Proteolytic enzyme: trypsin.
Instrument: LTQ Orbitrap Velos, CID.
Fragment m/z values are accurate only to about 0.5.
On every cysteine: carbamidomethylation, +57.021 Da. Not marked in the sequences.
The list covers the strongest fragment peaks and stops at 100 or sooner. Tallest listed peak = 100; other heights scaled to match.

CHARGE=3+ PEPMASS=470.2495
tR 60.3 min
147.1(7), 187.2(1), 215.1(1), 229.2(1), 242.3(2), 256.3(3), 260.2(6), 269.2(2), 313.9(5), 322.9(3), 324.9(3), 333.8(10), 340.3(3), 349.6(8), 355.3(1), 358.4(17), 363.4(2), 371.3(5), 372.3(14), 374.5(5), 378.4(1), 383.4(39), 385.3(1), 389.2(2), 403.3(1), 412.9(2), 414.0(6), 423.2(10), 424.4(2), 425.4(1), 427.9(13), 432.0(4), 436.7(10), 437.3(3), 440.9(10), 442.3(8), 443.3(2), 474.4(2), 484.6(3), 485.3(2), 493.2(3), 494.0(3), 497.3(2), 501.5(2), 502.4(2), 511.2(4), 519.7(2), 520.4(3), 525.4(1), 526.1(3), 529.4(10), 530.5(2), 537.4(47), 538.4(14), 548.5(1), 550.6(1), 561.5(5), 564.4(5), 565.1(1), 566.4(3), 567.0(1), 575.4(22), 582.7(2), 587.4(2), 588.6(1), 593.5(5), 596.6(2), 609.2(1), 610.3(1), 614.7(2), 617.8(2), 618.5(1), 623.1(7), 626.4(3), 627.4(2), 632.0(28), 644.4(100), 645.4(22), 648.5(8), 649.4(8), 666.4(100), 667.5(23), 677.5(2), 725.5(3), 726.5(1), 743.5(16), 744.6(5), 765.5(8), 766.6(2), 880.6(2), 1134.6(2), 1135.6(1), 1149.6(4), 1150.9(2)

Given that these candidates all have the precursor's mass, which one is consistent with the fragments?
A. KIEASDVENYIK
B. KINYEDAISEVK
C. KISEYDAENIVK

A
Matched b and y ion counts: 26 for A, 10 for B and 6 for C.

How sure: 0.99
Fragment assignments:
644.4: b6
666.4: y5
537.4: y4
383.4: y6 2+
632.0: b11 2+ or y11-H2O 2+
667.5: y5 iso1
645.4: b6 iso1
575.4: b10 2+ or y10-H2O 2+
743.5: b7
372.3: b7 2+
538.4: y4 iso1
427.9: b8-H2O 2+
423.2: y3
529.4: b5
440.9: y7 2+
333.8: y5 2+
436.7: b8 2+
765.5: y6
442.3: b4
648.5: y5-H2O
147.1: y1
260.2: y2
371.3: b3
744.6: b7 iso1
1149.6: b10
322.9: b6 2+
626.4: b6-H2O
494.0: b9 2+
880.6: y7
519.7: y9 2+
530.5: b5 iso1
766.6: y6 iso1
424.4: y3 iso1
443.3: b4 iso1